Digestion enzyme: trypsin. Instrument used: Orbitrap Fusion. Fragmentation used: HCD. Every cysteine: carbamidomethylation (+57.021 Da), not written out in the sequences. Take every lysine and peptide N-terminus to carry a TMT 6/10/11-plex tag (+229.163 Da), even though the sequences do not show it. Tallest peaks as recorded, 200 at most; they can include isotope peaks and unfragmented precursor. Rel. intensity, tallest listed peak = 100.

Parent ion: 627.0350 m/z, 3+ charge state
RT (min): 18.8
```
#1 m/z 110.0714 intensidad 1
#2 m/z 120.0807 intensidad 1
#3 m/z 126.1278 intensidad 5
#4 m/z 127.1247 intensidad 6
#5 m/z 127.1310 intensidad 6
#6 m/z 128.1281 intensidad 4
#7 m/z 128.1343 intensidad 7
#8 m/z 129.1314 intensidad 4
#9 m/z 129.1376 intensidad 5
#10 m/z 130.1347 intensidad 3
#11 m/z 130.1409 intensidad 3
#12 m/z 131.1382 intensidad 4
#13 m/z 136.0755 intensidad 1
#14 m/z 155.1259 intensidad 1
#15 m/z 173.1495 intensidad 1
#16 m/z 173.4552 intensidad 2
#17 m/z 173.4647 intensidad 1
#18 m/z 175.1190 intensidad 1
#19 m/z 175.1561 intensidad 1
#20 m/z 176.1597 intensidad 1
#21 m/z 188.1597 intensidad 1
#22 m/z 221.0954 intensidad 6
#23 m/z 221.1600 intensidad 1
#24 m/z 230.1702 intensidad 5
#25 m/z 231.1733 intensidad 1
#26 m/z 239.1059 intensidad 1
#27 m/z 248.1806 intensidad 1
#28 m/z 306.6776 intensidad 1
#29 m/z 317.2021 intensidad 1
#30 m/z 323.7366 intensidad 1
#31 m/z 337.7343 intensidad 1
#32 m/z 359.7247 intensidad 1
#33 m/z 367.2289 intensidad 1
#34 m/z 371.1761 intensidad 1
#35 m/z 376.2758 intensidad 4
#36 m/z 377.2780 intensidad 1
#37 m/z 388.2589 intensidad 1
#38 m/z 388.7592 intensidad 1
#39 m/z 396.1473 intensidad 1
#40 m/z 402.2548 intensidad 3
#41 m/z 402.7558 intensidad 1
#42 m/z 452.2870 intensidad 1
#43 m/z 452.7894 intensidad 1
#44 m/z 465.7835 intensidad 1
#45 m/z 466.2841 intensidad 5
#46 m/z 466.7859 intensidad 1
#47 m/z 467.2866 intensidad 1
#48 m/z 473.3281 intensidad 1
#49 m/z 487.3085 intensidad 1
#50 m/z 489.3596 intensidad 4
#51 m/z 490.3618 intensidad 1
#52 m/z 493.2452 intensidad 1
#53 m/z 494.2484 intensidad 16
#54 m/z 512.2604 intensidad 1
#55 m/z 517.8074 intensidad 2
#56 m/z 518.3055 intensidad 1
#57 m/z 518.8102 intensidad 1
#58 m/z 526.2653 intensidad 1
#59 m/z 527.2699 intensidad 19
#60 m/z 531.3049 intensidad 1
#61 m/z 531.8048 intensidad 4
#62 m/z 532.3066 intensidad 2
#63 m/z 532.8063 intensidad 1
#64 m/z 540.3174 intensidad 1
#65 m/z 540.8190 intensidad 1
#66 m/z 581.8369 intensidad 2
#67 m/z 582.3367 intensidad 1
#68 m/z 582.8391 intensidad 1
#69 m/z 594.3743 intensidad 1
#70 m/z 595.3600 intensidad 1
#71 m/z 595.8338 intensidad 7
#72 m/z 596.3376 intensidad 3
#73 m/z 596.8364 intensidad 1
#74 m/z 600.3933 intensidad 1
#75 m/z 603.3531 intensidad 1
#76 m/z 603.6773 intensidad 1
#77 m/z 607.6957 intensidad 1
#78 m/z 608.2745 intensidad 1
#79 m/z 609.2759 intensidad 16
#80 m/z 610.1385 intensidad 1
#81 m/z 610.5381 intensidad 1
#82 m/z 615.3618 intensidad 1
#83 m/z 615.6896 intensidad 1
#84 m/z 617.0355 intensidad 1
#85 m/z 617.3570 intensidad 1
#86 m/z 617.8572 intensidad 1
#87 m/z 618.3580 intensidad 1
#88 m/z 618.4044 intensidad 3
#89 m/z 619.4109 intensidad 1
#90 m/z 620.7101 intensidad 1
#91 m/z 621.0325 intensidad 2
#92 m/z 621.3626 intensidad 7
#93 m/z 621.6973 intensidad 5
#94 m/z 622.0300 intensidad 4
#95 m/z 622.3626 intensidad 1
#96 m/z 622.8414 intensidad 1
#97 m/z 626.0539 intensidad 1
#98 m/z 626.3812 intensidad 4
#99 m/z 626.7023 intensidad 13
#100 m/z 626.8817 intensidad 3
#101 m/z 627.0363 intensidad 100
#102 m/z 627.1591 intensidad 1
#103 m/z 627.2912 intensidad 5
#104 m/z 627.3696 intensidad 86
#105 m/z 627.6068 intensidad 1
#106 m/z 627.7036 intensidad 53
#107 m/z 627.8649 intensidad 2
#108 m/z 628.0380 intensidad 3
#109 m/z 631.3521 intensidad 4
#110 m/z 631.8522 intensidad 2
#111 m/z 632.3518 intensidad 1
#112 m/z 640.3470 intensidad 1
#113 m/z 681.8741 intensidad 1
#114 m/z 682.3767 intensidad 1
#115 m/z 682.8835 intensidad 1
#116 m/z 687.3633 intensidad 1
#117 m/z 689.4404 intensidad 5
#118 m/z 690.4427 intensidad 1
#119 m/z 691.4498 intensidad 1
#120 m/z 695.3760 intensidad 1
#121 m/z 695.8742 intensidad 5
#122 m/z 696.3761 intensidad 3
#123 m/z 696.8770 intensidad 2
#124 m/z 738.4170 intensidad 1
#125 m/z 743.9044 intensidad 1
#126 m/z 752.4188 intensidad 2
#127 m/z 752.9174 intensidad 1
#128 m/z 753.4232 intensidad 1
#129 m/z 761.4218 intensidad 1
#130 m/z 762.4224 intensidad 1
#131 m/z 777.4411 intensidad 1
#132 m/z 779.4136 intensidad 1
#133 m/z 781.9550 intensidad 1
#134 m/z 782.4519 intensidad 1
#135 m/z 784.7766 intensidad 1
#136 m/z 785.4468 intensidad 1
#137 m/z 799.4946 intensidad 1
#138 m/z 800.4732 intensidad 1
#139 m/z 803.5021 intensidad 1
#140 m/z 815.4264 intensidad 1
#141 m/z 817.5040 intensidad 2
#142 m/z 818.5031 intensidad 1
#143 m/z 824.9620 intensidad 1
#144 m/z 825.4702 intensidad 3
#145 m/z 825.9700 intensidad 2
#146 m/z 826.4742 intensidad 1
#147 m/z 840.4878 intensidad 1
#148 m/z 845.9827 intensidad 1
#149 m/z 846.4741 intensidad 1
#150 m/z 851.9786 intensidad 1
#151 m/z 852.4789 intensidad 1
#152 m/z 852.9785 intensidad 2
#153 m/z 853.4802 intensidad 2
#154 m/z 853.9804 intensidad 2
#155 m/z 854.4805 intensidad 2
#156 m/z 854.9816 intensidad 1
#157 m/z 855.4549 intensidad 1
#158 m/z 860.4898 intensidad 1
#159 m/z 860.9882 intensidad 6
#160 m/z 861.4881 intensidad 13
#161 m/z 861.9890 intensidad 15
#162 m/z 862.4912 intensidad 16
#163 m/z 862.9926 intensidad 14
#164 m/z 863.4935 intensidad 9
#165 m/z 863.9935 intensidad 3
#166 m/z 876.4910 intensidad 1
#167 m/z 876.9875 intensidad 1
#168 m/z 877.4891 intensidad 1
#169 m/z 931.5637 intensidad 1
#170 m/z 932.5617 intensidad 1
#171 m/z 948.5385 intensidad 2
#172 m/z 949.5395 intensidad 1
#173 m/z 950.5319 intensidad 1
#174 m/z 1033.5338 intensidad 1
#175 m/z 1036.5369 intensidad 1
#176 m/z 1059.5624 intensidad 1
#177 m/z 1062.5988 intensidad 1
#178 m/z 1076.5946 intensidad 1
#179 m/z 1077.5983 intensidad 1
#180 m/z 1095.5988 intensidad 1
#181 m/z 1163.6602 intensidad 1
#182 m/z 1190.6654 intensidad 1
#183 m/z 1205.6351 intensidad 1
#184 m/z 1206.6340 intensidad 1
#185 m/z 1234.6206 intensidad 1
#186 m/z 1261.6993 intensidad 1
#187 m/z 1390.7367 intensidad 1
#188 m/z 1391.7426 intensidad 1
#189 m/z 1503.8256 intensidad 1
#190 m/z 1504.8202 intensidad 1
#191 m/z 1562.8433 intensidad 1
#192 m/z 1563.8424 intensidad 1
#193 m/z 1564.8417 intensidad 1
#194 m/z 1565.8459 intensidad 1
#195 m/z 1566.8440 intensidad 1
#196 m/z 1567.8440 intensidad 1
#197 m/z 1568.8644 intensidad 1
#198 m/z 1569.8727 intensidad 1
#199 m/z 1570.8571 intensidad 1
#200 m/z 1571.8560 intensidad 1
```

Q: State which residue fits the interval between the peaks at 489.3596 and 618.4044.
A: Delta = 129.0448; match: glutamate (E) (residue mass 129.0426).

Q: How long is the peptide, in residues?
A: The peptide has 10 residues.

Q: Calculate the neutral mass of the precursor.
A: Result 1878.083 Da; calc: (m/z − 1.00728) × 3.

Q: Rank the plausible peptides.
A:
- SKEQMQAELK (confidence 99%)

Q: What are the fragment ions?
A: 126.1278 is reporter ion, 127.1247 is reporter ion, 127.1310 is reporter ion, 128.1281 is reporter ion, 128.1343 is reporter ion, 129.1314 is reporter ion, 129.1376 is reporter ion, 130.1347 is reporter ion, 130.1409 is reporter ion, 131.1382 is reporter ion, 230.1702 is whole tag, 231.1733 is whole tag iso1, 317.2021 is b1, 337.7343 is b2^2, 376.2758 is y1, 377.2780 is y1 iso1, 402.2548 is b3^2, 402.7558 is b3^2 iso1, 466.2841 is b4^2, 466.7859 is b4^2 iso1, 467.2866 is b4^2 iso2, 489.3596 is y2, 490.3618 is y2 iso1, 531.8048 is b5^2, 532.3066 is b5^2 iso1, 532.8063 is b5^2 iso2, 595.8338 is b6^2, 596.3376 is b6^2 iso1, 596.8364 is b6^2 iso2, 600.3933 is y3-H2O, 615.3618 is int(KEQ), 618.4044 is y3, 619.4109 is y3 iso1, 621.0325 is prec-H2O^3, 621.3626 is prec-NH3^3, 621.6973 is prec-NH3^3 iso1, 622.0300 is prec-NH3^3 iso2, 622.3626 is prec-NH3^3 iso3, 622.8414 is b7-NH3^2, 627.0363 is prec^3, 627.3696 is prec^3 iso1, 627.7036 is prec^3 iso2, 628.0380 is prec^3 iso3, 631.3521 is b7^2, 631.8522 is b7^2 iso1, 632.3518 is b7^2 iso2, 687.3633 is b8-NH3^2, 689.4404 is y4, 690.4427 is y4 iso1, 691.4498 is y4 iso2, 695.8742 is b8^2, 696.3761 is b8^2 iso1, 696.8770 is b8^2 iso2, 743.9044 is b9-NH3^2, 752.4188 is b9^2, 752.9174 is b9^2 iso1, 753.4232 is b9^2 iso2, 781.9550 is y9^2, 782.4519 is y9^2 iso1, 799.4946 is y5-H2O, 800.4732 is y5-NH3, 803.5021 is b3, 817.5040 is y5, 818.5031 is y5 iso1, 931.5637 is b4, 932.5617 is b4 iso1, 948.5385 is y6, 949.5395 is y6 iso1, 1059.5624 is y7-NH3, 1062.5988 is b5, 1076.5946 is y7, 1077.5983 is y7 iso1, 1190.6654 is b6, 1205.6351 is y8, 1206.6340 is y8 iso1, 1261.6993 is b7, 1390.7367 is b8, 1391.7426 is b8 iso1, 1503.8256 is b9, 1504.8202 is b9 iso1